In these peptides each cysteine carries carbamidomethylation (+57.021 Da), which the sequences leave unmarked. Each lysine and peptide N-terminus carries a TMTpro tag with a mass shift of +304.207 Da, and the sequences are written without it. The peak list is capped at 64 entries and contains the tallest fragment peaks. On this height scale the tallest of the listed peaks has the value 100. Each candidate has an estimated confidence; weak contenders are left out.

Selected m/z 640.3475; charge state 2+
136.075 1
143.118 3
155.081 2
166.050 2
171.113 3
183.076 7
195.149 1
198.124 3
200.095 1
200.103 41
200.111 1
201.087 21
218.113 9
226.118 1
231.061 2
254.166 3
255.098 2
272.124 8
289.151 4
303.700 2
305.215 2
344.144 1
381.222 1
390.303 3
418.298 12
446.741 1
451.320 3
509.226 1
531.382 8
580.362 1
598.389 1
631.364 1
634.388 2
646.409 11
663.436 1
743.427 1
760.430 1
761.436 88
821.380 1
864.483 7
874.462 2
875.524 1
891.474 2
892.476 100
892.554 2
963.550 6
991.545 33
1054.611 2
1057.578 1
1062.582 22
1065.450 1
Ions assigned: 143.12 (internal VA-CO), 171.11 (internal VA), 200.10 (y2-H2O), 201.09 (y2-NH3), 218.11 (y2), 231.06 (internal DD), 272.12 (y3-NH3), 289.15 (y3), 305.22 (tag ion), 344.14 (internal IDD), 390.30 (a1), 418.30 (b1), 531.38 (b2), 646.41 (b3), 743.43 (b4-H2O), 761.44 (b4), 864.48 (a5), 874.46 (b5-H2O), 892.48 (b5), 963.55 (a6), 991.55 (b6), 1062.58 (b7)
Possible identities:
- LIDDMVAQA	0.99
Modified residues: only the fixed ones
Molecular formula: C49[13C]7H95N11[15N]2O18S
Mass error: -0.8 ppm
Bond coverage: 7 of 8
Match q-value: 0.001
Taxon: Mus musculus
Precursor neutral mass: 1278.680 Da

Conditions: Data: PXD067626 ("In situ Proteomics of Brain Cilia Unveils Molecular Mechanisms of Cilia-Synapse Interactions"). Sample origin: Mus musculus. Recorded for this sample: extract: streptavidin-enriched biotinylated proteins; fraction: fraction 4. Peptides were generated by digestion with trypsin. Dissociation method: HCD.